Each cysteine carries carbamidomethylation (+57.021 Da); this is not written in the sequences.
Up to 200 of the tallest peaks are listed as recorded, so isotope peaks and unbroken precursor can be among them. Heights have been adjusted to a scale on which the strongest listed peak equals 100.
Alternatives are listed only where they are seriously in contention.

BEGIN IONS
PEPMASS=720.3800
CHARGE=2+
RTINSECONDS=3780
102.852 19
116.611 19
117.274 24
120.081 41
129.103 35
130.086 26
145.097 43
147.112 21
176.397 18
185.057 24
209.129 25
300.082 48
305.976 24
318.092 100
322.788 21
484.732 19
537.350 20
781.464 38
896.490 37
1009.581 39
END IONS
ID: DSDIIDFRLFAK - 0.90
Formula: C66H102N16O20 | Precursor mass error: -0.1 ppm | Backbone bonds with an ion: 5 of 11 | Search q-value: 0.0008 | Protein match: Intermembrane lipid transfer protein VPS13C (VPS13C, Q709C8) | Taxon: Homo sapiens | Order not fixed by the main ion series: D1-D3, F7-A11
Marked peaks:
120.081 → imm. F
129.103 → y1-H2O
130.086 → y1-NH3
147.112 → y1
185.057 → b2-H2O
300.082 → b3-H2O
318.092 → b3
781.464 → y6
896.490 → y7
1009.581 → y8

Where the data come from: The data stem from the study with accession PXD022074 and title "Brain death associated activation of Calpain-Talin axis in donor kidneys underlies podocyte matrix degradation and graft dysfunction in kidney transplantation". This sample is of Homo sapiens origin. Recorded for this sample: run type: fraction series; material: kidney cortex biopsy, pooled; fraction: gel slice 03. Proteolysis was carried out with trypsin. Spectra were acquired on Q Exactive HF.